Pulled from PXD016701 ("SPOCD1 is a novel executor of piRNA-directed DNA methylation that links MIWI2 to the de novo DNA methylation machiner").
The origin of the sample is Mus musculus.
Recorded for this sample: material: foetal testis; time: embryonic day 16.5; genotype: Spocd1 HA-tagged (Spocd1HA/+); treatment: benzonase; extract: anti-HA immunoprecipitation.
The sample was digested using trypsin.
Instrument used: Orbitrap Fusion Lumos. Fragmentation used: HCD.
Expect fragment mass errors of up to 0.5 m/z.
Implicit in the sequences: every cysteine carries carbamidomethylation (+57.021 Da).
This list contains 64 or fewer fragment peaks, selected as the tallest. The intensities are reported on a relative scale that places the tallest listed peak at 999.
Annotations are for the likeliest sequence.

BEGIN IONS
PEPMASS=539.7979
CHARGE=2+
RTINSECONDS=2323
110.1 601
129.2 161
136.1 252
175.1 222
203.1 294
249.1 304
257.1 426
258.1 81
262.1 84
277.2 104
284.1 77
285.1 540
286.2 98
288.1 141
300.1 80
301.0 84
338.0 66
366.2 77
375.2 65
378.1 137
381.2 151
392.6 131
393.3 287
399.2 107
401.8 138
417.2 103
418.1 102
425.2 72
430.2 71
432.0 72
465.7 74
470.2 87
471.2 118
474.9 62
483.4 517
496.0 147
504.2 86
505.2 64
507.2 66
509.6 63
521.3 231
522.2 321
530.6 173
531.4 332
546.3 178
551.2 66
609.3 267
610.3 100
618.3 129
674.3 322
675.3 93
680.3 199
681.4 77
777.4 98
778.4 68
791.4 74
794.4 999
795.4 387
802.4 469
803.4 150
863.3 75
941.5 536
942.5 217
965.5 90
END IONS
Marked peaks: 136.1 Imm-Y, 175.1 y1, 249.1 a2, 277.2 b2, 288.1 y2, 399.2 y3-H2O, 401.8 y6++, 417.2 y3, 483.4 y7++, 530.6 precursor-H2O++, 546.3 y4, 674.3 y5, 675.3 y5 isotope, 791.4 b6, 802.4 y6, 803.4 y6 isotope, 965.5 y7
Likeliest peptide: IYQKEELR
How sure: 0.99
Modified residues: none
Calculated mass: 1077.5819 Da
Precursor error: -0.6 ppm
Bonds covered: 7 of 7
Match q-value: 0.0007
Protein: Testis-expressed protein 10 (Tex10, Q3URQ0)
Residues whose order the peaks leave open: none